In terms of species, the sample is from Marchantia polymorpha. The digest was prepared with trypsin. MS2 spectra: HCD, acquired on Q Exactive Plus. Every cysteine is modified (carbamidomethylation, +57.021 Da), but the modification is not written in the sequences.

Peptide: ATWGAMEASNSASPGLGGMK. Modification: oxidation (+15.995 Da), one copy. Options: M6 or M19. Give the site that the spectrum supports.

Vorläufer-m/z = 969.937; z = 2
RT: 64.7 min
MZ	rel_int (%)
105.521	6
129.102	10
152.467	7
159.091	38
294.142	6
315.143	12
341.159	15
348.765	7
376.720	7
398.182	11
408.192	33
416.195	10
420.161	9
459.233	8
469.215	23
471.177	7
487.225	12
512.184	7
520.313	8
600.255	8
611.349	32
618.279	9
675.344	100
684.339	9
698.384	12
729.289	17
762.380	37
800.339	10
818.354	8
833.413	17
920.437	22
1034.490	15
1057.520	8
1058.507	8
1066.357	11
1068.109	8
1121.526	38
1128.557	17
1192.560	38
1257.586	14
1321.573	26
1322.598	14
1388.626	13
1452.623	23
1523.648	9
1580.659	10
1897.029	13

The position is M19, as in ATWGAMEASNSASPGLGGM[+15.9949]K. M19, not M6, is consistent with y7+ at 675.344, y12+ at 1121.526 and y13+ at 1192.560.

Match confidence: firm, 99%
Marked peaks:
408.192  y4+
675.344  y7+ +PGL
762.380  y8+ +S
833.413  y9+ +A
920.437  y10+ +S
1034.490  y11+ +N
1121.526  y12+ +S
1192.560  y13+ +A
1452.623  y15+ +ME
416.195  b4+
487.225  b5+ +A
618.279  b6+ +M
818.354  b8+ +EA
129.102  y1-H2O+
611.349  y7-CH4SO+
698.384  y8-CH4SO+
1057.520  y12-CH4SO+
1128.557  y13-CH4SO+
341.159  b3-H2O+
398.182  b4-H2O+
469.215  b5-H2O+
600.255  b6-H2O+
729.289  b7-H2O+
800.339  b8-H2O+
459.233  a5+
315.143  int(WGA)
159.091  imm. W